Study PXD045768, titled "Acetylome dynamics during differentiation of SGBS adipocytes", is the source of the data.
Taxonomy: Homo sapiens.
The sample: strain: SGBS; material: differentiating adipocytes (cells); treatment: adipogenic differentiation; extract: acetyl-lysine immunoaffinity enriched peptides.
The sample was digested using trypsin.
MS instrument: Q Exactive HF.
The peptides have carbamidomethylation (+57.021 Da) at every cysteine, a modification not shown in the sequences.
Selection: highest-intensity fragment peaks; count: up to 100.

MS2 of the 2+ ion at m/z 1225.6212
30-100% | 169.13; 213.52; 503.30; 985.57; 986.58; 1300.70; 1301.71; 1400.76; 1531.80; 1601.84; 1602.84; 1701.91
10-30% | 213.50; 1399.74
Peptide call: YMNSGPVVAMVWEGLNVVK(+43.01)TGR (outside chance, 35%)
Annotated peaks: y9 = 986.58; y11 = 1301.71; y12 = 1400.76; y13 = 1531.80; y14 = 1602.84; y15 = 1701.91